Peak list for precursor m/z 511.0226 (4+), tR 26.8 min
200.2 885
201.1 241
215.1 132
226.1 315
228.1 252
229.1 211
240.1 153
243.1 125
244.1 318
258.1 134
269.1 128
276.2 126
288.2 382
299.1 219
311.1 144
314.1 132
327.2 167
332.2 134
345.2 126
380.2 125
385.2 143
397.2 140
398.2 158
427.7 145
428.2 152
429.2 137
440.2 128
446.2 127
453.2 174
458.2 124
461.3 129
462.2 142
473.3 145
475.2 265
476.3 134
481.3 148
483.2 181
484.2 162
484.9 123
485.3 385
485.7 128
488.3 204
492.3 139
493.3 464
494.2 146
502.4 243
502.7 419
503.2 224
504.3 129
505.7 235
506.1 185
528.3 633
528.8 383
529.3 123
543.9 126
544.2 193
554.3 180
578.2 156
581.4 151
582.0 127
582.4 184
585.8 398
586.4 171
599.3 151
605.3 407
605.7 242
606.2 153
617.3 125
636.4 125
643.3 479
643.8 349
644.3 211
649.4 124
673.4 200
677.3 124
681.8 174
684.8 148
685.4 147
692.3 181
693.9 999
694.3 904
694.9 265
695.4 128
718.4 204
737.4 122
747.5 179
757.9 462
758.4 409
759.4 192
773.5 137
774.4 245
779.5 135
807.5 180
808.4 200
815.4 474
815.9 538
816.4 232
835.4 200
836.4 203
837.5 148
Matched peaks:
ion	m/z
y12(2+)	693.9
a2	200.2
y9(2+)	528.3
y14(2+)	815.9
y13(2+)	757.9
y10(2+)	585.8
y2	288.2
y11(2+)	643.8
b2	228.1
b3	299.1
Suggested sequence: NIALDKTDDSNPREAILR
Confidence: confident, 99%
Modifications: none | Elemental formula: C85H145N27O31 | Theoretical neutral mass: 2040.0600 Da | Precursor mass error: +0.6 ppm | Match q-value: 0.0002 | From protein: WD repeat-containing protein 70 (WDR70, Q9NW82) | Location: 591-608 | Species: Homo sapiens | Observed mass: 2040.061 Da | Residues whose order the peaks leave open: N1-I2, S10-I16, L17-R18

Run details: This sample is of Homo sapiens origin. Experimental condition: strain: HEK293A; material: cells; genotype: co-transfected NTD-RRP1B and CTD-PP1g split TurboID; treatment: biotin labeling; time: 4 h biotin labeling; extract: streptavidin affinity purification, on-bead digestion. enzyme=trypsin. Mass spectrometer: LTQ Orbitrap. Fragmentation method: HCD. Fragment masses are of low resolution, good to about 0.5 m/z.